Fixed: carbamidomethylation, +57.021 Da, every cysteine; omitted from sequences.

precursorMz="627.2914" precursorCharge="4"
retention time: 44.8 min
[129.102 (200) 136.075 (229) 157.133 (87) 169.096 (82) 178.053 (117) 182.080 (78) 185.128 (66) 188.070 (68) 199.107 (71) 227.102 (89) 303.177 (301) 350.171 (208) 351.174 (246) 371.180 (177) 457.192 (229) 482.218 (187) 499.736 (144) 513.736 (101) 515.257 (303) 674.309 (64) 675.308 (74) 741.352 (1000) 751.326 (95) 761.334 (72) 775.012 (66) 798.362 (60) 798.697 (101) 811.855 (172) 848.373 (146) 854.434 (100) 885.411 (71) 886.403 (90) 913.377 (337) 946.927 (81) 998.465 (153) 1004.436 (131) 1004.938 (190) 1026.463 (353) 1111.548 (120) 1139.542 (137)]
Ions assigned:
1004.938: y17^2 isotope
482.218: y3
811.855: y13^2
848.373: y7
1004.436: y17^2
798.697: y21^3 isotope
751.326: y6
157.133: a2
946.927: y16^2
761.334: y12^2
185.128: b2
798.362: y21^3
Leading candidate: LAADKDGNVTCEREVPGPDCRF
Confidence: 0.90
Bonds covered: 9 of 21
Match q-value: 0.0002
From protein: Fascin (FSCN1, Q16658)
Observed mass: 2505.136 Da
Order not fixed by the main ion series: A3-K5, G7-V9, C11-V15, G17-D19, C20-F22

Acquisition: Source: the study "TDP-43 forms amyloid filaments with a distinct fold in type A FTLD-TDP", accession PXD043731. In terms of species, the sample is from Homo sapiens. Digested with chymotrypsin. Fragmentation by HCD; spectra measured on Orbitrap Eclipse.